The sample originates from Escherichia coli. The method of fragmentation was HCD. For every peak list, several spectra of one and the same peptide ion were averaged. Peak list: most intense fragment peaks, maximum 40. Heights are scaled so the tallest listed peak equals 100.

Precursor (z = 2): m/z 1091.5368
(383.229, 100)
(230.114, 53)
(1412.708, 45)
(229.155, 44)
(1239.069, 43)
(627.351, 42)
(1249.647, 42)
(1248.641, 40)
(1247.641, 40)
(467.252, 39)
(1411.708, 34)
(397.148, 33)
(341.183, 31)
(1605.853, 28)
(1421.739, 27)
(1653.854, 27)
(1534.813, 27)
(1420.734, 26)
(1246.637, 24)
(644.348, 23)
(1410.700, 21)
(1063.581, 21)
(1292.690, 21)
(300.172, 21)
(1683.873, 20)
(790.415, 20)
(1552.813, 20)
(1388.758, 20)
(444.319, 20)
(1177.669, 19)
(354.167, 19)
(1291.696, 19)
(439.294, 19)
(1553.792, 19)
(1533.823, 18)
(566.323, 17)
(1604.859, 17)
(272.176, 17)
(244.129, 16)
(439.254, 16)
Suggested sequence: ENNGYALEDLYDANGVLIAK (fairly high)
PTMs: none
Elemental formula: C96H148N24O34
Calculated mass: 2181.0590 Da
Backbone bonds with an ion: 6 of 19
From protein: Formate dehydrogenase, nitrate-inducible, major subunit (fdnG, P24183)
Species: Escherichia coli
Peaks accounted for:
b4-18	397.148
y4	444.319
y10	1063.581
y12	1291.696
y12 M+1	1292.690
y13	1420.734
y13 M+1	1421.739
y14	1533.823
y14 M+1	1534.813
y15	1604.859
y15 M+1	1605.853